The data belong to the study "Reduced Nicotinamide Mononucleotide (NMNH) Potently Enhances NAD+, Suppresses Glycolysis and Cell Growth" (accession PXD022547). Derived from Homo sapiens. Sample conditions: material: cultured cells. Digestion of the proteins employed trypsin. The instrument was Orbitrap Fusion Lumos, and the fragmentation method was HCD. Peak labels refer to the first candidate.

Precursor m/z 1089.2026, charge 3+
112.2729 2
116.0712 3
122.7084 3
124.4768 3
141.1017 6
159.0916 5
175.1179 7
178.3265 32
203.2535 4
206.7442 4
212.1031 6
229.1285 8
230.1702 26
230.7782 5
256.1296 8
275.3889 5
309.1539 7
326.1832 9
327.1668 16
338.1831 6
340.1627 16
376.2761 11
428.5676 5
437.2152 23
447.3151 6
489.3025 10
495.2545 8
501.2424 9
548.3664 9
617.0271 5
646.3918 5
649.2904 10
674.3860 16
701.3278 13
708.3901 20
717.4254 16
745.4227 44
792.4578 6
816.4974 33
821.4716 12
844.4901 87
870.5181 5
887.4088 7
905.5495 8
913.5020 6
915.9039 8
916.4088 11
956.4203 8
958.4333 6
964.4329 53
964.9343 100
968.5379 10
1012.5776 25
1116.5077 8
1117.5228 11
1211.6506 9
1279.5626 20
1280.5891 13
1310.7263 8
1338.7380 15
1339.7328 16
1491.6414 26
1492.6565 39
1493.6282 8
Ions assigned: 175.1179: y1 +R, 338.1831: y2 +Y, 501.2424: y3 +Y, 701.3278: y5 +AE, 887.4088: y6 +W, 958.4333: y7 +A, 1116.5077: y9 +SA, 1279.5626: y10 +Y, 1491.6414: y12 +PD, 915.9039: y16++, 964.4329: y17++ +P, 489.3025: b2 +K(tmt)M, 674.3860: b4 +GQ, 745.4227: b5 +A, 844.4901: b6 +V, 1012.5776: b8 +PA, 1338.7380: b12, 646.3918: a4, 717.4254: a5, 816.4974: a6, 212.1031: int(PGG), 256.1296: int(PTG), 309.1539: int(PPGG), 327.1668: int(APTG), 340.1627: int(PGGQ), 437.2152: int(PPGGQ), 495.2545: int(PAPTGA), 159.0916: Imm-W, 230.1702: intact tag, 916.4088: y16++ isotope, 964.9343: y17++ isotope, 1339.7328: b12 isotope, 1492.6565: y12 isotope
What it could be:
1. K(tmt)MGQAVPAPTGAPPGGQPDYSAAWAEYYR (high)
PTMs: a TMT 6/10/11-plex tag on K1 | Formula: C145[13C]4H218N37[15N]O43S | Theoretical neutral mass: 3264.5865 Da | Precursor error: -0.2 ppm | Bond coverage: 16 of 28 | Organism: Homo sapiens | Precursor neutral mass: 3264.586 Da